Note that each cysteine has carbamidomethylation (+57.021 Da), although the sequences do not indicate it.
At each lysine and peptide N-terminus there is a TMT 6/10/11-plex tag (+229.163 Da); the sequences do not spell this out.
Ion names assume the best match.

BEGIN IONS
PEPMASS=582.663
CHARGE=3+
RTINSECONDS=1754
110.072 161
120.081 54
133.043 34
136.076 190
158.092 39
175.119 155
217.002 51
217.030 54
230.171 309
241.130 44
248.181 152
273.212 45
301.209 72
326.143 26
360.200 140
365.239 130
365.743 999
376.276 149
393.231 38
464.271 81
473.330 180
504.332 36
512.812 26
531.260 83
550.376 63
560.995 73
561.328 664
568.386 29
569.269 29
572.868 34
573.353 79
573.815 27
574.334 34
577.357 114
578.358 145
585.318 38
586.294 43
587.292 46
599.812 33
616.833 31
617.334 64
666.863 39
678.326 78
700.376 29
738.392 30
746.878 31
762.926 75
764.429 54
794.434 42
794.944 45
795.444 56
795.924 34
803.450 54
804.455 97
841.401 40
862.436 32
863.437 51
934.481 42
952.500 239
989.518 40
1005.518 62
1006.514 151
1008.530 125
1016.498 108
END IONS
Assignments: y(4)++ = 365.743, precursor-CH4SO+++ = 561.328, whole tag = 230.171, b(6)-CH4SO = 952.500, immonium Y = 136.076, y(2) = 473.330, y(1) = 376.276, a(1) = 365.239, b(6) = 1016.498, b(1) = 393.231
Call: YM(ox)YVVDTRPK [0.90]
Modifications: oxidation on M2
Chemical formula: C74[13C]8H130N16[15N]2O21S
Explained intensity: 47%
Backbone bonds with an ion: 4 of 9
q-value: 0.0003
Measured neutral mass: 1744.967 Da
Order taken from the database: M2-D6, T7-R8
Likely also present: AYIPEGQR (2+, m/z 581.83): y(1) = 175.119, y(3) = 360.200, b(2) = 464.271, b(3) = 577.357, y(5) = 586.294, b(5) = 803.450

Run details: The sample comes from Rattus norvegicus. Sample conditions: material: adenohypophysis; multiplexed conditions: negative control and GnRH (gonadorelin) treated. The protease here was trypsin. Fragment spectra were generated by HCD and measured on Q Exactive HF.